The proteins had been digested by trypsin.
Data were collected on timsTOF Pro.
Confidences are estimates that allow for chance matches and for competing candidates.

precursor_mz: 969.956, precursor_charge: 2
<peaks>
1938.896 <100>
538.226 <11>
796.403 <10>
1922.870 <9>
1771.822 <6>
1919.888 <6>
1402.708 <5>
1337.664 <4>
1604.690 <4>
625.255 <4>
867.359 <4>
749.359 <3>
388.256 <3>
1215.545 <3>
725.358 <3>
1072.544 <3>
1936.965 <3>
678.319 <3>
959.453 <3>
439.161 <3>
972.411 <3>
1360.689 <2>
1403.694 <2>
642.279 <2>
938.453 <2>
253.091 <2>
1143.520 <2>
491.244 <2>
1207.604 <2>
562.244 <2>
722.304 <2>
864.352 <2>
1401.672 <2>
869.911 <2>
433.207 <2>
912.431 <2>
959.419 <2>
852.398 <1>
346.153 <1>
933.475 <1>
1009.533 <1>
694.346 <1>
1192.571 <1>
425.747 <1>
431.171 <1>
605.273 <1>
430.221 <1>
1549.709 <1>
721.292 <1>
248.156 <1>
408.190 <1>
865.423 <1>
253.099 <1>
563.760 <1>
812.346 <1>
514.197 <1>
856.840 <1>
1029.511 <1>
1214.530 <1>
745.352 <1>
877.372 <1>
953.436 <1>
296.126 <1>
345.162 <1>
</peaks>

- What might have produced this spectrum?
  DHADVSNQLYAC(pam)YAIGK, probability 99%

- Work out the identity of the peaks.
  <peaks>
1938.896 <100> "parent+"
538.226 <11> "b5+"
796.403 <10> "y7+"
1922.870 <9> "?"
1771.822 <6> "?"
1919.888 <6> "?"
1402.708 <5> "?"
1337.664 <4> "?"
1604.690 <4> "b14-H2O+"
625.255 <4> "b6+"
867.359 <4> "b8+"
749.359 <3> "?"
388.256 <3> "y4+"
1215.545 <3> "?"
725.358 <3> "y6+"
1072.544 <3> "y9+"
1936.965 <3> "?"
678.319 <3> "?"
959.453 <3> "y8+"
439.161 <3> "b4+"
972.411 <3> "?"
1360.689 <2> "?"
1403.694 <2> "?"
642.279 <2> "?"
938.453 <2> "?"
253.091 <2> "b2+"
1143.520 <2> "b10+"
491.244 <2> "?"
1207.604 <2> "?"
562.244 <2> "?"
722.304 <2> "?"
864.352 <2> "?"
1401.672 <2> "y12+"
869.911 <2> "?"
433.207 <2> "?"
912.431 <2> "y16++"
959.419 <2> "?"
852.398 <1> "?"
346.153 <1> "?"
933.475 <1> "?"
1009.533 <1> "?"
694.346 <1> "?"
1192.571 <1> "?"
425.747 <1> "?"
431.171 <1> "?"
605.273 <1> "?"
430.221 <1> "?"
1549.709 <1> "?"
721.292 <1> "b7-H2O+"
248.156 <1> "?"
408.190 <1> "?"
865.423 <1> "?"
253.099 <1> "?"
563.760 <1> "?"
812.346 <1> "?"
514.197 <1> "?"
856.840 <1> "?"
1029.511 <1> "?"
1214.530 <1> "b11+"
745.352 <1> "?"
877.372 <1> "?"
953.436 <1> "?"
296.126 <1> "?"
345.162 <1> "?"
</peaks>

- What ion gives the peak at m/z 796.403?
  m/z 796.403 is y7+: the last 7 residues (ACYAIGK), charge 1+.

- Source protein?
  V-type proton ATPase subunit B, brain isoform (ATP6V1B2, P21281), residues 414 to 430.

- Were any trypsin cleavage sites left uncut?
  No site was missed.

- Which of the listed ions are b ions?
  b2, b4, b5, b6, b8, b10 and b11.